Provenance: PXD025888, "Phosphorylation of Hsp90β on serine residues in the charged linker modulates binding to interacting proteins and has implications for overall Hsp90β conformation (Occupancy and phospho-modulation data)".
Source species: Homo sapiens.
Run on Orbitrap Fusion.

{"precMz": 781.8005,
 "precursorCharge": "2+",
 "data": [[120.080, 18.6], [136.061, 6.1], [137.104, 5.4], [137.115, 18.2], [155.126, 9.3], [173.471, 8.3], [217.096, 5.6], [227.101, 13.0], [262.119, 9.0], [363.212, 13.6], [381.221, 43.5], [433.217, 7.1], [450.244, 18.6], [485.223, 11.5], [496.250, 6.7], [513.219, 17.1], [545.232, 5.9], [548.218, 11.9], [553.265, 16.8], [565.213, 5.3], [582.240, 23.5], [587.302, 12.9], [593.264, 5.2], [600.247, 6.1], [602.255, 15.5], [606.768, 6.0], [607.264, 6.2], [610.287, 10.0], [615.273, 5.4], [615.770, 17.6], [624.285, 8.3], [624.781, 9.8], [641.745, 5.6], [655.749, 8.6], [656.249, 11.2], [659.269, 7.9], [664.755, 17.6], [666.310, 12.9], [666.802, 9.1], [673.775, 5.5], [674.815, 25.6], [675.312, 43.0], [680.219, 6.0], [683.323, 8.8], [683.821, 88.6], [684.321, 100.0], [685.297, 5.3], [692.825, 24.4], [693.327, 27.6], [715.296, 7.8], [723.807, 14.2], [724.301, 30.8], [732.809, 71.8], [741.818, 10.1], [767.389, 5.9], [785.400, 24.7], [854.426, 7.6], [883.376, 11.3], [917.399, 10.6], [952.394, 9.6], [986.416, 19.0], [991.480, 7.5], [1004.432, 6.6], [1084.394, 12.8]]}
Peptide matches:
#1 FNGGHS[Phospho]PTHS[Phospho]PEK[Label:13C(6)15N(2)], 0.99
Theoretical neutral mass: 1561.5843 Da | Precursor mass error: +1.3 ppm | Source protein: CD2-associated protein (CD2AP, Q9Y5K6) | Location: 505-517 | Organism: Homo sapiens | Precursor neutral mass: 1561.586 Da | Order taken from the database: F1-N2, G3-H5, P7-H9, P11-E12
Ions assigned: 155.126 = y1+, 381.221 = y3+, 548.218 = y4+, 883.376 = y7+, 262.119 = b2+, 513.219 = b5+, 680.219 = b6+, 137.115 = y1-H2O+, 363.212 = y3-H2O+, 450.244 = y4-H3PO4+, 587.302 = y5-H3PO4+, 785.400 = y7-H3PO4+, 952.394 = y8-H3PO4+, 545.232 = y9-H3PO4++, 602.255 = y11-H3PO4++, 659.269 = y12-H3PO4++, 582.240 = b6-H3PO4+, 917.399 = b9-H3PO4+, 1084.394 = b10-H3PO4+, 655.749 = b12-H3PO4++, 485.223 = a5+, 732.809 = prec-H3PO4++, 120.080 = imm F, 656.249 = b12-H3PO4++ iso1